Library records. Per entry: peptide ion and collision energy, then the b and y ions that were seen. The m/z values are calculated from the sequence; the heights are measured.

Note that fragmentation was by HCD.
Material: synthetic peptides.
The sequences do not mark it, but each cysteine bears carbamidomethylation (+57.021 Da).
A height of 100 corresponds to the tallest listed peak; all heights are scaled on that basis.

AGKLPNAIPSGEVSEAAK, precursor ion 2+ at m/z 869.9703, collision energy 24
147.1128 2 y1
218.1499 2 y2
257.1608 17 b3
289.1870 3 y3
370.2449 60 b4
418.2296 1 y4
467.2976 2 b5
505.2617 3 y5
581.3406 2 b6
604.3301 2 y6
652.3777 9 b7
685.3515 12 y14(2+)
741.8936 13 y15(2+)
761.3990 2 b16(2+)
765.4617 41 b8
790.3941 2 y8
796.9175 3 b17(2+)
805.9410 6 y16(2+)
834.4518 2 y17(2+)
877.4261 1 y9
974.4789 82 y10
1087.5630 11 y11
1135.6106 2 b12
1158.6001 4 y12
1234.6790 2 b13
1272.6431 3 y13
1369.6958 100 y14
1450.7537 2 b15
1482.7799 5 y15
1521.7908 1 b16
1592.8279 1 b17

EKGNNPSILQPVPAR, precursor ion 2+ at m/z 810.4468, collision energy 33
175.1190 8 y1
258.1448 4 b2
315.1663 5 b3
343.2088 33 y3
429.2092 8 b4
442.2773 3 y4
539.3300 60 y5
543.2521 10 b5
640.3049 1 b6
667.3886 21 y6
745.9255 8 y14(2+)
780.4727 35 y7
840.4210 2 b8
893.5567 11 y8
953.5051 3 b9
980.5887 15 y9
1077.6415 100 y10
1081.5636 3 b10
1191.6844 14 y11
1277.6848 2 b12
1305.7274 6 y12
1362.7488 21 y13

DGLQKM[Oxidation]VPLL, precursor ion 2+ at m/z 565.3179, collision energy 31
132.1019 15 y1
173.0557 4 b2
245.1860 11 y2
286.1397 18 b3
342.2387 54 y3
345.1680 20 b6(2+)
394.7022 17 b7(2+)
414.1983 8 b4
441.3072 3 y4
443.2286 22 b8(2+)
542.2933 13 b5
689.3287 37 b6
716.4375 11 y6
788.3971 100 b7
844.4961 7 y7
885.4499 3 b8
998.5339 13 b9

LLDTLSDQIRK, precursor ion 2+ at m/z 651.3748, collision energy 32
147.1128 6 y1
227.1754 40 b2
303.2139 10 y2
342.2024 29 b3
373.7114 3 y6(2+)
416.2980 3 y3
430.2534 6 y7(2+)
443.2500 23 b4
480.7773 20 y8(2+)
538.2908 36 y9(2+)
544.3566 29 y4
556.3341 3 b5
594.8328 32 y10(2+)
643.3661 2 b6
659.3835 22 y5
746.4155 99 y6
758.3931 2 b7
859.4996 40 y7
960.5472 40 y8
1075.5742 100 y9
1155.6368 2 b10
1188.6583 9 y10

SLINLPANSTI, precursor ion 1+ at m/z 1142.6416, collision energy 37
201.1234 100 b2
233.1496 21 y2
314.2074 56 b3
320.1816 5 y3
428.2504 34 b4
434.2245 6 y4
541.3344 30 b5
602.3144 52 y6
715.3985 6 y7

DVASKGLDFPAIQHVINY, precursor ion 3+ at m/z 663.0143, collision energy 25
182.0812 69 y1
215.1026 24 b2
286.1397 6 b3
296.1241 65 y2
373.1718 4 b4
409.2082 6 y3
443.7427 3 y7(2+)
467.2375 7 b9(2+)
501.2667 4 b5
508.2766 1 y4
515.7639 11 b10(2+)
527.7877 47 y9(2+)
551.2824 7 b11(2+)
601.3218 3 y10(2+)
645.3355 6 y5
671.3723 7 b7
740.3832 22 b14(2+)
773.3940 9 y6
786.3992 34 b8
789.9174 51 b15(2+)
846.4594 100 b16(2+)
851.4516 5 y15(2+)
886.4781 11 y7
886.9702 34 y16(2+)
903.4809 77 b17(2+)
933.4677 38 b9
957.5153 13 y8
1054.5680 14 y9
1101.5575 7 b11
1342.7002 2 b13

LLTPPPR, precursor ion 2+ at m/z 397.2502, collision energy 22
227.1754 56 b2
233.6423 39 y4(2+)
272.1717 3 y2
284.1661 47 y5(2+)
328.2231 22 b3
369.2245 32 y3
466.2773 100 y4
567.3250 100 y5
680.4090 5 y6

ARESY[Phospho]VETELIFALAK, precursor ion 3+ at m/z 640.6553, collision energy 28
147.1128 15 y1
331.7154 8 y6(2+)
503.3026 9 y9(2+)
549.3395 65 y5
662.4236 100 y6
687.2498 51 b5
775.5076 86 y7
786.3182 50 b6
904.5502 29 y8
915.3608 56 b7
1005.5979 25 y9
1016.4084 11 b8
1145.4510 48 b9
1258.5352 11 b10

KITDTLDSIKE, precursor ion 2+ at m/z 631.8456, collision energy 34
148.0604 10 y1
242.1863 24 b2
276.1554 100 y2
343.2340 7 b3
389.2395 7 y3
458.2609 14 b4
476.2715 21 y4
559.3086 7 b5
591.2985 14 y5
672.3926 10 b6
704.3825 3 y6
787.4196 21 b7
805.4302 14 y7
874.4517 24 b8
920.4571 10 y8
987.5357 17 b9
1021.5048 55 y9
1134.5889 17 y10

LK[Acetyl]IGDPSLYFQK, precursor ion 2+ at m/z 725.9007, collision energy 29
147.1128 2 y1
275.1714 3 y2
284.1969 100 b2
397.2809 15 b3
422.2398 12 y3
454.3024 2 b4
569.3293 6 b5
585.3031 11 y4
669.3586 7 y11(2+)
698.3872 3 y5
753.4141 1 b7
785.4192 2 y6
866.4982 2 b8
882.4720 65 y7
997.4989 7 y8
1029.5615 2 b9
1054.5204 55 y9
1167.6045 73 y10

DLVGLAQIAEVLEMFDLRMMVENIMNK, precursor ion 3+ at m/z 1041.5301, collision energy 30
147.1128 5 y1
229.1183 100 b2
261.1557 25 y2
328.1867 26 b3
385.2082 63 b4
392.1962 28 y3
498.2922 28 b5
505.2803 8 y4
569.3293 19 b6
619.3232 14 y5
689.8538 8 y11(2+)
697.3879 13 b7
747.3673 3 y12(2+)
748.3658 12 y6
810.4720 9 b8
820.9015 2 y13(2+)
847.4342 6 y7
881.5091 3 b9
886.4218 6 y14(2+)
950.9431 8 y15(2+)
978.4747 2 y8
1007.4850 13 y16(2+)
1010.5517 2 b10
1057.0193 11 y17(2+)
1109.5151 3 y9
1121.5405 16 y18(2+)
1157.0591 52 y19(2+)
1213.6012 25 y20(2+)
1265.6163 3 y10
1277.6305 24 y21(2+)
1313.1490 41 y22(2+)
1369.6910 6 y23(2+)
1378.7003 11 y11
1398.2018 25 y24(2+)
1447.7360 4 y25(2+)
1493.7273 2 y12
1640.7958 2 y13
1771.8362 2 y14

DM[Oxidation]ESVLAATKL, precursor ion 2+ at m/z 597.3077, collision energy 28
132.1019 6 y1
260.1969 47 y2
263.0696 100 b2
361.2445 37 y3
392.1122 43 b3
432.2816 49 y4
466.2766 2 y9(2+)
479.1442 19 b4
503.3188 59 y5
531.7604 3 b10(2+)
539.7943 6 y10(2+)
578.2126 9 b5
616.4028 67 y6
691.2967 11 b6
715.4713 31 y7
762.3339 8 b7
802.5033 65 y8
833.3710 7 b8
931.5459 92 y9
934.4186 6 b9